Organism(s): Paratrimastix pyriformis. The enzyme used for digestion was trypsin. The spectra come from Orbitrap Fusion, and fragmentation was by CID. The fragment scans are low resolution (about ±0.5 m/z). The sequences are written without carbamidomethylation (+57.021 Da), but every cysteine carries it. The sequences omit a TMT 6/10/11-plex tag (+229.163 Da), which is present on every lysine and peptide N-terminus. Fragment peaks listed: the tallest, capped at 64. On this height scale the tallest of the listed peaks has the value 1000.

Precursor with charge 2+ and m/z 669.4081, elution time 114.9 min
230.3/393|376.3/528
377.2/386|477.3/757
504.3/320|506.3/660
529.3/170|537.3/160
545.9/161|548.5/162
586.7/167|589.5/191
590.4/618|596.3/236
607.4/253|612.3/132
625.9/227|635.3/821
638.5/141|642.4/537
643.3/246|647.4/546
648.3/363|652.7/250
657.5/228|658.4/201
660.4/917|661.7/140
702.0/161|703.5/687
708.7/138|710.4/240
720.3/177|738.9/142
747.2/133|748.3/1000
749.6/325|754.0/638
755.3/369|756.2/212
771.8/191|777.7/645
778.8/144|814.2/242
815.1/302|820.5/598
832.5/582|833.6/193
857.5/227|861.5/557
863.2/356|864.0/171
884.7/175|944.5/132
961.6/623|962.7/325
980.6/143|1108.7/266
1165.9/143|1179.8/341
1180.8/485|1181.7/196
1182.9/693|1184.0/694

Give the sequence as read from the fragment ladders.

The 2+ precursor at m/z 669.4081 corresponds to a neutral mass of 1336.802 Da.

The y-ion series, read from the C-terminus, with a start of 19.018 (water plus a proton):
y1 376.3: +357.3 = K(+229.16)
y2 477.3: +101.0 = T
y3 590.4: +113.1 = L/I
y4 703.5: +113.1 = L/I
y5 832.5: +129.0 = E
y6 961.6: +129.1 = E
Taking the last y ion from MH+ leaves 376.2 = F with the terminal +229.16

The b series is read from the N-terminus and starts from a proton (1.007):
b2 506.3: +505.3 = tentatively E + F, or E + M(+15.99), or L/I + Y, after taking off the terminal +229.16, order unknown
b3 635.3: +129.0 = E
b4 748.3: +113.0 = L/I
b5 861.5: +113.2 = L/I
Between the last b ion and the whole peptide (MH+ - H2O): 458.3 = tentatively K(+229.16) + T, order unknown

The peptide matched here is FEELLTK; its mass is calculated as 1336.801 Da. The masses do not tell L from I, so that choice is not read from the ladders.

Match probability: 0.99
Matched peaks: y1 at 376.3, y2 at 477.3, y3 at 590.4, y4 at 703.5, y5 at 832.5, y6 at 961.6, b2 at 506.3, b3 at 635.3, b4 at 748.3, b5 at 861.5, a3 at 607.4, b6-H2O or y6-NH3 at 944.5, prec-H2O(2+) at 660.4, y5 13C at 833.6, y6 13C at 962.7